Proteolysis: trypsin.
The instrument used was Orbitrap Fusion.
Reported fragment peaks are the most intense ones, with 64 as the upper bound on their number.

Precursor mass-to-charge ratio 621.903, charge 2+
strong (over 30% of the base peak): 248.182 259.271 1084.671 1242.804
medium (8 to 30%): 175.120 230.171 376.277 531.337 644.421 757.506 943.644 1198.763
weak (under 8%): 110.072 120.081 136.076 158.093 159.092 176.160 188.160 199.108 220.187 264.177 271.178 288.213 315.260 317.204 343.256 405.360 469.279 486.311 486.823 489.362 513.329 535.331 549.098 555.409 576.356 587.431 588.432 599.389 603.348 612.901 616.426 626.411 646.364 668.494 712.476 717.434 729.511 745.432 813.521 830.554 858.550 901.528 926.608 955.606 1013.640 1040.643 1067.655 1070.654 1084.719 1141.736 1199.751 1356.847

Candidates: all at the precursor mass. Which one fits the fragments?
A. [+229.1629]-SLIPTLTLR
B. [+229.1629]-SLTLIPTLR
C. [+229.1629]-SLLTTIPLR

Answer B: [+229.1629]-SLTLIPTLR. How many b and y ions match? 5 for A, 11 for B and 8 for C.

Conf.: firm, 99%
Peak annotations: {"158.093": "y1-NH3", "175.120": "y1", "230.171": "whole tag", "271.178": "y2-NH3", "317.204": "b1", "469.279": "y4-NH3", "486.311": "y4", "513.329": "b3-H2O", "531.337": "b3", "599.389": "y5", "612.901": "precursor-H2O++", "616.426": "a4", "626.411": "b4-H2O", "644.421": "b4", "712.476": "y6", "729.511": "a5", "757.506": "b5", "813.521": "y7", "926.608": "y8", "955.606": "b7", "1242.804": "precursor"}